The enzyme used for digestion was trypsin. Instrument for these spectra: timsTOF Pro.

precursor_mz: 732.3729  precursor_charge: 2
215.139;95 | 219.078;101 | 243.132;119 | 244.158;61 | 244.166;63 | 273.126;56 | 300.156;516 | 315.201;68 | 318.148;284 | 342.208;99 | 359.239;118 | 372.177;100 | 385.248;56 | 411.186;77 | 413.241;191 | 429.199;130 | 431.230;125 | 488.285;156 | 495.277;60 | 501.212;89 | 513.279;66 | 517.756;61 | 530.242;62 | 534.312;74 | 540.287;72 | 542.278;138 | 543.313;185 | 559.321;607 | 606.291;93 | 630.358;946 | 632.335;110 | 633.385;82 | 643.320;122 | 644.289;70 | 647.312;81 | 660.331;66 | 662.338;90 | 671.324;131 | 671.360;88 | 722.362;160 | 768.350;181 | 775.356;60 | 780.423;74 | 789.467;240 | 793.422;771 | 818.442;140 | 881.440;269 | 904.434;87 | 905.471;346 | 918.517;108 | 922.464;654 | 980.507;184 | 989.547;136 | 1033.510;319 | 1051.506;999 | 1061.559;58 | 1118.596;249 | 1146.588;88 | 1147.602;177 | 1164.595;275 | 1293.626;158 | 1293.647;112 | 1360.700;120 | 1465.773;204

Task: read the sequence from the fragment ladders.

Precursor m/z = 732.3729, charge = 2+, neutral mass = 1462.731 Da.

Beginning at water plus a proton (19.018), read the y ions from the C-terminus:
y? 359.239: +340.221 = a stretch that the mass alone does not identify
y? 488.285: +129.046 = E
y? 559.321: +71.036 = A
y? 630.358: +71.037 = A
y? 793.422: +163.064 = Y
y? 922.464: +129.042 = E
y? 1051.506: +129.042 = E
y? 1164.595: +113.089 = L/I
y? 1293.626: +129.031 = E
From the last y ion to the intact peptide (MH+): 170.11 = tentatively A + V, or G + L/I, order unknown

b ions, from the N-terminus, starting at a proton (1.007):
b? 300.156: +299.149 = tentatively L/I + W, order unknown
b? 413.241: +113.085 = L/I
b? 542.278: +129.037 = E
b? 671.324: +129.046 = E

Putting the steps together: <gap 170.11>ELEEYAAE<gap 340.221>. This is not a full sequence. L stands for leucine or isoleucine, which have the same mass.

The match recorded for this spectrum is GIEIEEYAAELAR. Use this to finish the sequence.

GI accounts for the 170.11 gap (calc. 170.106).
LAR accounts for the 340.221 gap (calc. 340.222).
The whole peptide comes to 1462.730 Da, against 1462.731 measured.

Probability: 99%
Interpreted peaks:
- 215.139: int(IE-CO)
- 243.132: int(IE)
- 300.156: b3
- 342.208: y3-NH3
- 359.239: y3
- 372.177: int(EIE)
- 385.248: a4
- 413.241: b4
- 488.285: y4
- 542.278: b5
- 559.321: y5
- 630.358: y6
- 647.312: y11^2+
- 671.324: b6
- 793.422: y7
- 922.464: y8
- 1033.510: y9-H2O
- 1051.506: y9
- 1146.588: y10-H2O
- 1164.595: y10
- 1293.626: y11
Probable co-eluting peptide: SMVLESFQDLAPK (2+, m/z 732.87): b2 219.078, y2 244.166, y3 315.201, b3 318.148, b4 431.230, y5 543.313, y7 818.442, y8 905.471, y10 1147.602